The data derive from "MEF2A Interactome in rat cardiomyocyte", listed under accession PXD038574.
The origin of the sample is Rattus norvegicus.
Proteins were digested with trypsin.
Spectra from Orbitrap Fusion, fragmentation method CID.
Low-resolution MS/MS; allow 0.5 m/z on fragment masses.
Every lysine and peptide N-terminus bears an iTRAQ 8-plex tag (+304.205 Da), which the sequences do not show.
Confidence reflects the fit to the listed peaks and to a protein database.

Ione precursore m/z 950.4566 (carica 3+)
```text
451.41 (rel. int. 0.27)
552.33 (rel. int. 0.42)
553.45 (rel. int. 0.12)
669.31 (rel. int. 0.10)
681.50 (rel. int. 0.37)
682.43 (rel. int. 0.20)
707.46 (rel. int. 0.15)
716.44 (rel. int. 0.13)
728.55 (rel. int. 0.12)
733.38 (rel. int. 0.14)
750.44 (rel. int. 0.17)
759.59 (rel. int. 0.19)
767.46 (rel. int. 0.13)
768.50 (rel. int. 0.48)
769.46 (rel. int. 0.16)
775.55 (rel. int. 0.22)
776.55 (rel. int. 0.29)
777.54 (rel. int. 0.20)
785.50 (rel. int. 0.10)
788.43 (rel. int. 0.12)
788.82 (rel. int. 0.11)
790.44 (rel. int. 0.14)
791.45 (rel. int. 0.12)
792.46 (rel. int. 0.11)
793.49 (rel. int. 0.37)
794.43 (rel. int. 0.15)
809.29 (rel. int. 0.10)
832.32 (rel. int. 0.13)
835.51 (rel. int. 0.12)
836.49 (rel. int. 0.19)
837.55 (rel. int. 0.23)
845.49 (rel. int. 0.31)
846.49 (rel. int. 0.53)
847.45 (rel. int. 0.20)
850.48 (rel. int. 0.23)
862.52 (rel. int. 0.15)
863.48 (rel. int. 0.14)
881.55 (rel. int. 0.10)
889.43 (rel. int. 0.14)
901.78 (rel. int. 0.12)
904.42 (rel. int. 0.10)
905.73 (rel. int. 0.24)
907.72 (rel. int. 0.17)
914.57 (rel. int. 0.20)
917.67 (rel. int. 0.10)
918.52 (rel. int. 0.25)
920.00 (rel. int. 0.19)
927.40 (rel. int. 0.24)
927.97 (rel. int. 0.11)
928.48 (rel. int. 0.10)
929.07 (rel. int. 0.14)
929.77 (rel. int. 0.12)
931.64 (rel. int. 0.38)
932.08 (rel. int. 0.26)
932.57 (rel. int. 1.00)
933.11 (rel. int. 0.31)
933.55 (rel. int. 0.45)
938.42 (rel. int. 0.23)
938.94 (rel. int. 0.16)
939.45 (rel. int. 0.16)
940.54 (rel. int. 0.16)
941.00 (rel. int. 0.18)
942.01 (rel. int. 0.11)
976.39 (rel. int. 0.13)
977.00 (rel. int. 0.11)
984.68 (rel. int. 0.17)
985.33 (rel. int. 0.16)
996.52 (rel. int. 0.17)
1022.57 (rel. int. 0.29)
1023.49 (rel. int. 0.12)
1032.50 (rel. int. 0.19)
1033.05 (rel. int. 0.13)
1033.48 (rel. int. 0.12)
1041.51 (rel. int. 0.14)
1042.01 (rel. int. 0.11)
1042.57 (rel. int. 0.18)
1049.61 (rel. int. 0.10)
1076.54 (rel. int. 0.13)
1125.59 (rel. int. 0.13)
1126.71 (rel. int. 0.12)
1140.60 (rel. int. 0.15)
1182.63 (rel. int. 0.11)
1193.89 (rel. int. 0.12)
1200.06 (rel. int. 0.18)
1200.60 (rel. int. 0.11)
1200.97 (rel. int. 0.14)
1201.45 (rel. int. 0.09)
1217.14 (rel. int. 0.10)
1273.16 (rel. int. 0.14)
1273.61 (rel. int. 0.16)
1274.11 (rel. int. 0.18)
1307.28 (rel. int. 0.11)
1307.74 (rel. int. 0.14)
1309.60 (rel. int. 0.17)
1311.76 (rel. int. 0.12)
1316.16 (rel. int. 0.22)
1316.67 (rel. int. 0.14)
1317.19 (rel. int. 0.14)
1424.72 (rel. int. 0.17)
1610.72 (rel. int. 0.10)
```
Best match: TATEEWGTEDWNEDLSETK
Certainty: 0.99
Mass error: -0.7 ppm; Matched intensity: 26%; Backbone bonds with an ion: 14 of 18; From protein: Ubiquitin associated protein 2-like (Ubap2l, A0A8I5ZUK2); Position in protein: 275-293; Measured neutral mass: 2848.348 Da
Fragment assignments:
- 451.41: y1+
- 552.33: y2+
- 681.50: y3+
- 768.50: y4+
- 881.55: y5+
- 996.52: y6+
- 1125.59: y7+
- 835.51: y11++
- 914.57: y13++
- 707.46: b4+
- 836.49: b5+
- 1022.57: b6+
- 1309.60: b9+
- 1424.72: b10+
- 1610.72: b11+
- 927.40: b13++
- 1041.51: b15++
- 1200.06: b18++
- 750.44: y4-H2O+
- 553.45: y2+ isotope
- 682.43: y3+ isotope
- 769.46: y4+ isotope
- 1023.49: b6+ isotope
- 1126.71: y7+ isotope